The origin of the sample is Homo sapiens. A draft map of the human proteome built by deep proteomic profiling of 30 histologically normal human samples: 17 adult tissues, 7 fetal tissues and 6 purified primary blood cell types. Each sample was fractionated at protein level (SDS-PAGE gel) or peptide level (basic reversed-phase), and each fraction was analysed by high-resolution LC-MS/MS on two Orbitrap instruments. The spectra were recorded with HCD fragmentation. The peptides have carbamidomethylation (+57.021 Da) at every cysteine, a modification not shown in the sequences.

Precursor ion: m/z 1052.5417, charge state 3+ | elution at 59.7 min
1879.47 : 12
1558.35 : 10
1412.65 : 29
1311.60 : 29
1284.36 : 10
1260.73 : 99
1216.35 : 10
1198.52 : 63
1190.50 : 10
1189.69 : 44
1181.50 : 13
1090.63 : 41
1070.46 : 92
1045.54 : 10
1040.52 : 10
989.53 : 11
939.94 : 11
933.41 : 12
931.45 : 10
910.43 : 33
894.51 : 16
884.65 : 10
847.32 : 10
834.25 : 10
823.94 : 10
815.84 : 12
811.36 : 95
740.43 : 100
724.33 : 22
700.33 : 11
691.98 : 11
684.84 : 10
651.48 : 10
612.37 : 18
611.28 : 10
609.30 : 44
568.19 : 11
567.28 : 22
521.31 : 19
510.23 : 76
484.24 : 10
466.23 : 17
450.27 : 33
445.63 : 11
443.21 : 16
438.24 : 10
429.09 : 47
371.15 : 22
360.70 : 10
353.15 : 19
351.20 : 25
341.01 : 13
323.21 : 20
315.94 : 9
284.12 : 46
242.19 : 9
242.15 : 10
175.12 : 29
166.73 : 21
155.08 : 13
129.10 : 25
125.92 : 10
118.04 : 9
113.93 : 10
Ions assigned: [(175.12, "y1"), (510.23, "y4"), (609.30, "y5"), (724.33, "y6"), (811.36, "y7"), (910.43, "y8"), (1070.46, "y9"), (1198.52, "y10"), (1311.60, "y11"), (1412.65, "y12"), (612.37, "b6"), (740.43, "b7"), (894.51, "b9"), (1090.63, "b11"), (1189.69, "b12"), (1260.73, "b13"), (1181.50, "y10-NH3"), (939.94, "y17-NH3²⁺"), (155.08, "int(PG)"), (242.15, "int(LQ)"), (284.12, "int(PGE)"), (351.20, "int(PGPV)"), (371.15, "int(PGES)"), (450.27, "int(PGPVV)"), (484.24, "int(PGESL)"), (521.31, "int(PGPVVA)")]
Likeliest peptide: KPSLSVQPGPVVAPGESLTLQCVSDVGYDR (confident)
PTMs: only the fixed ones
Formula: C137H223N37O46S
Theoretical neutral mass: 3154.5969 Da
Cleavages seen: 16 of 29
Observed mass: 3154.603 Da
Order not shown by the fragments: K1-V6, P8-G9, P10-V11, P14-L18, G27-D29